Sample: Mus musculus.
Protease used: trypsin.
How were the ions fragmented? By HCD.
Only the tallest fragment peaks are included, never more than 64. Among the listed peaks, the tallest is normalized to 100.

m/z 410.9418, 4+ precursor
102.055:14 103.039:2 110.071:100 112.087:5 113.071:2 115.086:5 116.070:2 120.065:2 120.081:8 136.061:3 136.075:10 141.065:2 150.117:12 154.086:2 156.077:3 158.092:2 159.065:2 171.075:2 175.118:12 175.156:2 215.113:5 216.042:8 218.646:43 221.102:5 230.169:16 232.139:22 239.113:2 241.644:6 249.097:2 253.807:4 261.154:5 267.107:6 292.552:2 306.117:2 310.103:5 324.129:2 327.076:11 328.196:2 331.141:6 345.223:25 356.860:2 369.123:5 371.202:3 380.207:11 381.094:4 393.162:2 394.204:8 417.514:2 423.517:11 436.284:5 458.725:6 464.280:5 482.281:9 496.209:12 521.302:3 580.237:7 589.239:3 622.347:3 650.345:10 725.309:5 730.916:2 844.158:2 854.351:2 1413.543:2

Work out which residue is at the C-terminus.
Arginine (R)

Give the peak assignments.
175.118 -> y1, 232.139 -> y2, 345.223 -> y3, 482.281 -> y4, 241.644 -> y4++, 725.309 -> y5, 854.351 -> y6, 496.209 -> y7++, 331.141 -> y7+++, 589.239 -> y9++, 393.162 -> y9+++, 464.280 -> b2, 521.302 -> b3, 261.154 -> b3++, 650.345 -> b4, 394.204 -> b5++, 458.725 -> b6++, 580.237 -> b7++, 158.092 -> y1-NH3, 215.113 -> y2-NH3, 328.196 -> y3-NH3, 436.284 -> a2, 622.347 -> a4, 239.113 -> int EH-CO, 249.097 -> int EH-H2O, 267.107 -> int EH, 306.117 -> int HGE-H2O, 324.129 -> int HGE, 381.094 -> int Y[Phospho]H, 102.055 -> imm(E), 110.071 -> imm(H), 112.087 -> imm(R-NH3), 136.075 -> imm(Y), 216.042 -> imm(Y(ph)), 230.169 -> tag ion

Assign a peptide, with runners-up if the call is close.
[TMT6plex]-PHGEHEY[Phospho]HLGR (confidence 0.99)

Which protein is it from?
Ras/Rap GTPase-activating protein SynGAP (Syngap1, F6SEU4), residues 94 to 104.